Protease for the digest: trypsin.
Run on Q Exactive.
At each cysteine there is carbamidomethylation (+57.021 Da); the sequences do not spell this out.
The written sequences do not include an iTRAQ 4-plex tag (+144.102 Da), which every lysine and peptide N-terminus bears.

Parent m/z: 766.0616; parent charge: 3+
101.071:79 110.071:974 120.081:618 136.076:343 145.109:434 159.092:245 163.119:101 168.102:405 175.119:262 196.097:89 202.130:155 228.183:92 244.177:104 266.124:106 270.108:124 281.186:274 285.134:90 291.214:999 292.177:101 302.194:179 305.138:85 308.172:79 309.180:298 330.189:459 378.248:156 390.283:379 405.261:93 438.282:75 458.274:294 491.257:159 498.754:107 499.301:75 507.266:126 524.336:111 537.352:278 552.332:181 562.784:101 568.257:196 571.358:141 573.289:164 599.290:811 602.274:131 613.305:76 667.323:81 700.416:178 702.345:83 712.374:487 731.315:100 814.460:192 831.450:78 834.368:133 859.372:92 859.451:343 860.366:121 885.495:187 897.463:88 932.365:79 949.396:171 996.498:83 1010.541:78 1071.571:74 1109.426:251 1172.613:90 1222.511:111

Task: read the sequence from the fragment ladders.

The 3+ precursor ion, m/z 766.0616, has neutral mass 2295.163 Da.

y ladder as read from the C-terminus, with water plus a proton (19.018) as the base:
y1 291.214: +272.196 = K(+144.10)
y2 390.283: +99.069 = V
y3 537.352: +147.069 = F
y4 700.416: +163.064 = Y
y5 814.460: +114.044 = N
y6 885.495: +71.035 = A
y7 1071.571: +186.076 = W
y8 1172.613: +101.042 = T
Delta (MH+ - last y): 1123.56 = a gap, not read here

b ions in order from the N-terminus, measured from a proton (1.007):
b1 202.130: +201.123 = G with the terminal +144.10
b2 330.189: +128.059 = Q
b? 599.290: +269.101 = a gap, not read here
b? 712.374: +113.084 = L/I
b? 859.451: +147.077 = F
b? 996.498: +137.047 = H

Joining the ladders at b 996.498 and y 1172.613: 128.07 = Q

Together the steps give GQ(269.101 Da)LFHQTWANYFVK, with each open stretch written as its mass. Each L may be isoleucine.

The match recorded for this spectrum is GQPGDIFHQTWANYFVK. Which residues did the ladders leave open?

269.101 Da is PGD, whose residues add up to 269.101.
Peptide mass: 2295.168 Da (calculated).

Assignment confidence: firm, 99%
Fragment assignments:
291.214	y1
390.283	y2
537.352	y3
700.416	y4
814.460	y5
885.495	y6
1071.571	y7
1172.613	y8
202.130	b1
330.189	b2
599.290	b5
712.374	b6
859.451	b7
996.498	b8
498.754	b8++
562.784	b9++
613.305	b10++
302.194	a2
831.450	a7
266.124	int(HQ)
270.108	int(PGD)
285.134	int(FH)
667.323	int(PGDIFH)
101.071	imm Q
110.071	imm H
120.081	imm F
136.076	imm Y
159.092	imm W
145.109	tag ion